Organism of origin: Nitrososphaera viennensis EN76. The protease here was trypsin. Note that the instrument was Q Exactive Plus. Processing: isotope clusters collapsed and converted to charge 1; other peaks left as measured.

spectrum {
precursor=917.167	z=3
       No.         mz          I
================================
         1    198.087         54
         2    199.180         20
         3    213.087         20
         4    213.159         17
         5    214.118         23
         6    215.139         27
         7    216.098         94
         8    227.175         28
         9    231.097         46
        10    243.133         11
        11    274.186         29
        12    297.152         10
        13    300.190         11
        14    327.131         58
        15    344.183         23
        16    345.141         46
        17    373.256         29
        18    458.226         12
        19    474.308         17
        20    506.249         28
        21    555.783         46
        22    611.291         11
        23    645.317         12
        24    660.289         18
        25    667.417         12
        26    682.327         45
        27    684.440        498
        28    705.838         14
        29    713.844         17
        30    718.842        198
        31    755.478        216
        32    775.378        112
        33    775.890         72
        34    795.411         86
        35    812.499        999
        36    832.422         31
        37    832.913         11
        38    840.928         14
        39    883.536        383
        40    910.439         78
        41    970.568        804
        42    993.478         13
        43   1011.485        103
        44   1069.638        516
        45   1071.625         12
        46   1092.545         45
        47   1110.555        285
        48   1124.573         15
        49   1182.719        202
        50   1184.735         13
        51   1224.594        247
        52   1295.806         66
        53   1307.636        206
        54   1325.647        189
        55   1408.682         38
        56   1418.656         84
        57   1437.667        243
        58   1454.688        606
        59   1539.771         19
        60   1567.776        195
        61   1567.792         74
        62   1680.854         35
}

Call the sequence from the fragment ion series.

The uncharged mass of the precursor at m/z 917.167 (3+) is 2748.479 Da.

y ladder as read from the C-terminus, with water plus a proton (19.018) as the base:
y2 274.186: +255.168 = a gap, perhaps R + V
y3 373.256: +99.070 = V
y4 474.308: +101.052 = T
y6 684.440: +210.132 = a gap, perhaps L/I + P
y7 755.478: +71.038 = A
y8 812.499: +57.021 = G
y9 883.536: +71.037 = A
y10 970.568: +87.032 = S
y11 1069.638: +99.070 = V
y12 1182.719: +113.081 = L/I
y13 1295.806: +113.087 = L/I
Interval from the last y ion to the full peptide (MH+): 1453.68 = a gap, left open

Take a proton (1.007) as the start and read the b series from the N-terminus:
b 611.291: +610.284 = a gap, left open
b 682.327: +71.036 = A
b 795.411: +113.084 = L/I
b 910.439: +115.028 = D
b 1011.485: +101.046 = T
b 1110.555: +99.070 = V
b 1224.594: +114.039 = N
b 1325.647: +101.053 = T
b 1454.688: +129.041 = E
b 1567.776: +113.088 = L/I
b 1680.854: +113.078 = L/I

From these steps alone: [610.284]ALDTVNTELLVSAGA[210.132]TV[255.168]. L = Leu or Ile.

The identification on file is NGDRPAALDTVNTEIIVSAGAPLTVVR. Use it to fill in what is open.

NGDRPA accounts for the 610.284 gap (calc. 610.282).
PL accounts for the 210.132 gap (calc. 210.137).
VR accounts for the 255.168 gap (calc. 255.170).
The peptide's calculated mass is 2748.477 Da.

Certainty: 0.99
Peaks accounted for: y2 274.186, y3 373.256, y4 474.308, y6 684.440, y7 755.478, y8 812.499, y9 883.536, y10 970.568, y11 1069.638, y12 1182.719, y13 1295.806, b6 611.291, b7 682.327, b8 795.411, b9 910.439, b10 1011.485, b10²⁺ 506.249, b11 1110.555, b11²⁺ 555.783, b12 1224.594, b13 1325.647, b14 1454.688, b15 1567.776, b16 1680.854, b16²⁺ 840.928, y6-NH3 667.417, b10-H2O 993.478, b11-H2O 1092.545, b13-H2O 1307.636, b14-NH3 1437.667, b14-H2O²⁺ 718.842, b15-H2O²⁺ 775.378, b16-NH3²⁺ 832.422, a15 1539.771, internal NT-H2O 198.087, internal II-CO 199.180, internal TE-H2O 213.087, internal IV 213.159, internal VN 214.118, internal LT 215.139, internal NT 216.098, internal II 227.175, internal TE 231.097, internal EI 243.133, internal IVS 300.190, internal NTE-H2O 327.131, internal TEI 344.183, internal NTE 345.141, internal NTEI 458.226